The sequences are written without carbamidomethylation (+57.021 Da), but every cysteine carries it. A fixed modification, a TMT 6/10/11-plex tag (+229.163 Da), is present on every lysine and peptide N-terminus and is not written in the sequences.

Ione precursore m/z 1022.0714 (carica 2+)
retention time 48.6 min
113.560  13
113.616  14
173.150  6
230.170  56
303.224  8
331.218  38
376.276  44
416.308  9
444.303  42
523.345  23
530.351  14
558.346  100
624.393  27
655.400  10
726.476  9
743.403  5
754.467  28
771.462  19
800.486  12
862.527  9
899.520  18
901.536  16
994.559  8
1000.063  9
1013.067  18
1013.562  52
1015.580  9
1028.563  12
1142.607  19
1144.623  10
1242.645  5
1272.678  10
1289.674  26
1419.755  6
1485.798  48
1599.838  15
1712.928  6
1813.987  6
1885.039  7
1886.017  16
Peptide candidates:
1) TLNPVFNEQFTFK [very strong]
Formula: C91[13C]8H149N19[15N]2O25
Precursor mass error: +2.0 ppm
Matched intensity: 87%
Backbone bonds with an ion: 12 of 12
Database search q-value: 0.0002
Source protein: Synaptotagmin-1 (Syt1, P21707)
Taxon: Rattus norvegicus
Residues the ladder does not order: none
Fragment matches: 376.276 = y1, 523.345 = y2, 624.393 = y3, 771.462 = y4, 899.520 = y5, 1028.563 = y6, 1142.607 = y7, 1289.674 = y8, 1485.798 = y10, 743.403 = y10 2+, 1599.838 = y11, 1712.928 = y12, 331.218 = b1, 444.303 = b2, 558.346 = b3, 655.400 = b4, 754.467 = b5, 901.536 = b6, 1015.580 = b7, 1144.623 = b8, 1272.678 = b9, 1419.755 = b10, 303.224 = a1, 416.308 = a2, 530.351 = a3, 726.476 = a5, 1013.067 = p-H2O 2+, 1013.562 = p-NH3 2+, 230.170 = intact tag

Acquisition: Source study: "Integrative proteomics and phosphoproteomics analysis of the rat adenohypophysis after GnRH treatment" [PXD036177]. The analysed material came from Rattus norvegicus. Sample details: material: adenohypophysis; multiplexed conditions: negative control and GnRH (gonadorelin) treated. Proteolysis: trypsin. Acquisition details: instrument Q Exactive HF, fragmentation HCD.